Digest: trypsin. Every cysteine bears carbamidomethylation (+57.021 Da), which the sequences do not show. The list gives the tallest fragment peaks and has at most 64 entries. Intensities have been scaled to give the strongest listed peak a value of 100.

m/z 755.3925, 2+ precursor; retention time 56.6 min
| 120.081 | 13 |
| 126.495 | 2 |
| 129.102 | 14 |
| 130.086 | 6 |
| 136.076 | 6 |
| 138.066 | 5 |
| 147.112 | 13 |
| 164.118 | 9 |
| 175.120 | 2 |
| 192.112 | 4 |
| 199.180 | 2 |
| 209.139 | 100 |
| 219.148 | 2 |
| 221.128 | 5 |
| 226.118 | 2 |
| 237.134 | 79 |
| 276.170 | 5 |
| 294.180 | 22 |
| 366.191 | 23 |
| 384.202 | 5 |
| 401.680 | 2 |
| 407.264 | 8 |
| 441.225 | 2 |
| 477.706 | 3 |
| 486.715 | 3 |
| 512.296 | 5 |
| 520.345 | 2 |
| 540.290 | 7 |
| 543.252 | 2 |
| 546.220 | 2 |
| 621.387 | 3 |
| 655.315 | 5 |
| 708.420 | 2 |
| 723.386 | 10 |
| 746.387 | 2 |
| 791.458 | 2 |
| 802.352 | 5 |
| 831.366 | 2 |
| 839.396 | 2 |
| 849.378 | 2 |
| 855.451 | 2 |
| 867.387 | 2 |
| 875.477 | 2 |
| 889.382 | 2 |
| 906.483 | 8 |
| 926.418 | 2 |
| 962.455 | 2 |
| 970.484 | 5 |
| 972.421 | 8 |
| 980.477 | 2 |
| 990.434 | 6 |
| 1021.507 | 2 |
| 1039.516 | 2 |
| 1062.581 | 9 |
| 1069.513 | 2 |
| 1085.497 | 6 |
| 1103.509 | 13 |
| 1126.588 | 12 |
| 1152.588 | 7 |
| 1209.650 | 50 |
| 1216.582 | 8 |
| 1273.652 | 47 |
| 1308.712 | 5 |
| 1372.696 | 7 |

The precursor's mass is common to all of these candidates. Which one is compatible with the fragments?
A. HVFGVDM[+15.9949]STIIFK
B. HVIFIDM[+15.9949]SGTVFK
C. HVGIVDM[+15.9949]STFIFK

Which one? A, HVFGVDM[+15.9949]STIIFK.

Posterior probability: 99%
Interpreted peaks: 120.081: F immonium | 129.102: y(1)-H2O | 130.086: y(1)-NH3 | 147.112: y(1) | 209.139: a(2) | 237.134: b(2) | 276.170: y(2)-H2O | 294.180: y(2) | 366.191: b(3)-H2O | 384.202: b(3) | 401.680: b(7) 2+ | 407.264: y(3) | 441.225: b(4) | 486.715: b(9)-H2O 2+ | 512.296: a(5) | 520.345: y(4) | 540.290: b(5) | 543.252: b(10)-H2O 2+ | 621.387: y(5) | 655.315: b(6) | 708.420: y(6) | 723.386: precursor-CH4SO 2+ | 746.387: precursor-H2O 2+ | 791.458: y(7)-CH4SO | 802.352: b(7) | 855.451: y(7) | 889.382: b(8) | 906.483: y(8)-CH4SO | 970.484: y(8) | 972.421: b(9)-H2O | 990.434: b(9) | 1039.516: b(10)-CH4SO | 1062.581: y(10)-CH4SO | 1085.497: b(10)-H2O | 1103.509: b(10) | 1126.588: y(10) | 1209.650: y(11)-CH4SO | 1216.582: b(11) | 1273.652: y(11) | 1308.712: y(12)-CH4SO | 1372.696: y(12)